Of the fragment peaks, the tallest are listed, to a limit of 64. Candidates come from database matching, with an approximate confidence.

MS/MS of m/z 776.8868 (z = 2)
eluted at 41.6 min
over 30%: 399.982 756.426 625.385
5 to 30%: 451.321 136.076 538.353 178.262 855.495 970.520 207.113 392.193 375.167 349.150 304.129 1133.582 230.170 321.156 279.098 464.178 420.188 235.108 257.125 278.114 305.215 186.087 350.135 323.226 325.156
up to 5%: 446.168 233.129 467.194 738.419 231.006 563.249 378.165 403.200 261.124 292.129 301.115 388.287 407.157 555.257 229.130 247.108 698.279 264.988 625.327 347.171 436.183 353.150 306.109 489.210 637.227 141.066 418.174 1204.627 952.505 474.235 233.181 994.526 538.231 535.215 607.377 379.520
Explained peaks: 451.321 y1, 538.353 y2, 625.385 y3, 756.426 y4, 855.495 y5, 970.520 y6, 1133.582 y7, 1204.627 y8, 235.108 b2, 292.129 b3, 349.150 b4, 420.188 b5, 698.279 b7, 607.377 y3-H2O, 738.419 y4-H2O, 952.505 y6-H2O, 207.113 a2, 321.156 a4, 392.193 a5, 186.087 internal GGA, 278.114 internal YGG, 279.098 internal YD, 350.135 internal AYD, 378.165 internal YDV, 407.157 internal GAYD, 136.076 imm Y, 305.215 cleaved tag
Suggested sequence: AYGGAYDVMSSK[TMTpro] 99%
Explained intensity: 57%; Backbone bonds with an ion: 10 of 11; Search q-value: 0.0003; Protein: Propionyl-CoA carboxylase beta chain, mitochondrial (Pccb, Q99MN9); Species: Mus musculus

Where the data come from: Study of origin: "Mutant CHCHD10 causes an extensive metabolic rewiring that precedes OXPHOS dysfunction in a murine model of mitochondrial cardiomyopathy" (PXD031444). Biological source: Mus musculus. Experimental condition: material: heart. Proteins were digested with trypsin. How were the spectra acquired? On Orbitrap Fusion Lumos, using HCD.